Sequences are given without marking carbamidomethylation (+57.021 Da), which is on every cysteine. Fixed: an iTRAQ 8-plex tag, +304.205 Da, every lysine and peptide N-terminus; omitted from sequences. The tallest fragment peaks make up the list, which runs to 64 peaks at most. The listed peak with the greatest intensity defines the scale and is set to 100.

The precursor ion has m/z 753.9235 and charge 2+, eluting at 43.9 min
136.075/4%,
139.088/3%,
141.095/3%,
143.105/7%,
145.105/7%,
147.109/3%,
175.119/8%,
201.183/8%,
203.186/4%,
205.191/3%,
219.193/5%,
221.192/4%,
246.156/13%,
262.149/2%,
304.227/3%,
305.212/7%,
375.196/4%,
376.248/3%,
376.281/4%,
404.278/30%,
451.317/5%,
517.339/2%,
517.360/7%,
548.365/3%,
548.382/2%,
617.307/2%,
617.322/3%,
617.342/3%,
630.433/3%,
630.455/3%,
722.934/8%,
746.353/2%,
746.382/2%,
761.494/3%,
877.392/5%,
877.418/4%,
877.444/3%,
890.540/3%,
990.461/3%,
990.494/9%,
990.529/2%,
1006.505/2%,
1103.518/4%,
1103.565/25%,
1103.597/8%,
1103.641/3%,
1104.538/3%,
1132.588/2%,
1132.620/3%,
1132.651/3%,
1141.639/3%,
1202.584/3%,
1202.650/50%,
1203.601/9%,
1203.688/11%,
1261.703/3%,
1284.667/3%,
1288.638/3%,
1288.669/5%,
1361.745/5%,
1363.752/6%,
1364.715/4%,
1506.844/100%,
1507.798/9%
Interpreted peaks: y1 (175.12) | y2 (246.16) | whole tag (305.21) | y3 (375.20) | a1 (376.28) | b1 (404.28) | b2 (517.36) | y5 (617.32) | b3 (630.46) | y6 (746.38) | b4 (761.49) | y7 (877.42) | b5 (890.54) | y8 (990.49) | y9 (1103.57) | b7 (1132.65) | b8 (1261.70) | parent (1506.84)
Plausible peptides:
  VLLMELEEAR (very strong, 99%)
Calculated monoisotopic mass: 1505.8430 Da | Backbone bonds with an ion: 8 of 9 | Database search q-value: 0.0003 | Residues the ladder does not order: L6-E7

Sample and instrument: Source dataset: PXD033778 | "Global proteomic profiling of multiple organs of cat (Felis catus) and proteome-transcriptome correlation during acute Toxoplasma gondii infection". Organism: Felis catus. Recorded for this sample: time: 7 days post-infection. The protein sample was treated with trypsin for digestion. The measurements were made on TripleTOF 5600.